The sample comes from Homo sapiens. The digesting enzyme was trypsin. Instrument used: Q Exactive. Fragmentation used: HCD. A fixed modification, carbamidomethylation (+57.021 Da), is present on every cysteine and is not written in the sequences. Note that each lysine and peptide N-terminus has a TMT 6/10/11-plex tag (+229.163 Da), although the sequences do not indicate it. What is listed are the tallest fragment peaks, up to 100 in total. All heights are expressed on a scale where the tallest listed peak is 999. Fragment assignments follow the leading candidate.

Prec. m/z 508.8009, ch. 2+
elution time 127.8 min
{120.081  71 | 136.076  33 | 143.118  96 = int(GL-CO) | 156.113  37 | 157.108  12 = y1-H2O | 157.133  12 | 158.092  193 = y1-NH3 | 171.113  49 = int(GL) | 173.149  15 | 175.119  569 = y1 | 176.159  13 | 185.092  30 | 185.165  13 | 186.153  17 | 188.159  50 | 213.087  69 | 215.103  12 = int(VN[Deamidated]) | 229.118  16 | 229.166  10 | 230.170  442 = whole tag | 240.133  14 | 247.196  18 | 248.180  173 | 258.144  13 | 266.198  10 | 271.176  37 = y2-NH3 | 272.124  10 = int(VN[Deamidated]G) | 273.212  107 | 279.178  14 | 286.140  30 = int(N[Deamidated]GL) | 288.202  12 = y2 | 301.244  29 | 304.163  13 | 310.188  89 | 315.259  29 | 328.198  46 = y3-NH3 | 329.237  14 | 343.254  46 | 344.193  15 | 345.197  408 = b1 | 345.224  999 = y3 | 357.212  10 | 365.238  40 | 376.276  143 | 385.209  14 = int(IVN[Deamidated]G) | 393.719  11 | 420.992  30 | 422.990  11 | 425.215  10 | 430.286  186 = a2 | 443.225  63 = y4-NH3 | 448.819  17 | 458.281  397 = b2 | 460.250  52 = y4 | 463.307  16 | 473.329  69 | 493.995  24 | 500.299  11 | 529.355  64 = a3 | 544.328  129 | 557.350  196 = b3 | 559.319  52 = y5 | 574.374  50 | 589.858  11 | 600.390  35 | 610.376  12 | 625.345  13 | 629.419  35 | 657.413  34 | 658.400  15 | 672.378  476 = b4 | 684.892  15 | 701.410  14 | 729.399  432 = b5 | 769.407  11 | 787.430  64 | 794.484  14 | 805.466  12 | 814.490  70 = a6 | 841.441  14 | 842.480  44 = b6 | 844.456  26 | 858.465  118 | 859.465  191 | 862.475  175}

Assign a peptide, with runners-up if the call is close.
DIVN[Deamidated]GLR [near certain, 99%]